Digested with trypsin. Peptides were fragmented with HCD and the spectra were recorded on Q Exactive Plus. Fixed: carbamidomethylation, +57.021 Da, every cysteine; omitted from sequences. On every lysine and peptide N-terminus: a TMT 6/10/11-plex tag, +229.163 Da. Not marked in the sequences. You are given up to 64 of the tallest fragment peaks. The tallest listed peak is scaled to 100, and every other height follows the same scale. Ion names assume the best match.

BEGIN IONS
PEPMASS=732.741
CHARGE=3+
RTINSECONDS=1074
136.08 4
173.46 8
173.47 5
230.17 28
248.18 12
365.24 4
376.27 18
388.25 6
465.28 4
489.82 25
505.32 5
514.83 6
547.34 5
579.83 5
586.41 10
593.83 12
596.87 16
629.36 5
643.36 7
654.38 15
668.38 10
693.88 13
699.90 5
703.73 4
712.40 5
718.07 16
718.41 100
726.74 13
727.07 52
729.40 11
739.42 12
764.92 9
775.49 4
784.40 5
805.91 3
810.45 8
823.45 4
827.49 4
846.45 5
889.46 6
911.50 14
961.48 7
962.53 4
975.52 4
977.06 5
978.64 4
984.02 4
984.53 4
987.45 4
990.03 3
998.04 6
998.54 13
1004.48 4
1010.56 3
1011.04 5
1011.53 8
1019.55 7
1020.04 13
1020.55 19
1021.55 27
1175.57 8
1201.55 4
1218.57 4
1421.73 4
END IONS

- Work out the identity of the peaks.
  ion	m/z
Y immonium	136.08
whole tag	230.17
y1	376.27
b3^2	388.25
b5^2	465.28
y2	505.32
b7^2	593.83
b8^2	643.36
y3	668.38
b9^2	693.88
p-H2O^3	726.74
p-NH3^3	727.07
b10^2	729.40
y4	739.42
b11^2	764.92
b3	775.49
y5	810.45
b12^2	846.45
y6	911.50
y7	1010.56
y11	1421.73

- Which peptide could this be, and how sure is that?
  GKMPGPCVTAAYEK
Probability: 99%

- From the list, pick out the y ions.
  y1, y2, y3, y4, y5, y6, y7 and y11.

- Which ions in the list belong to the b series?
  b3, b5, b7, b8, b9, b10, b11 and b12.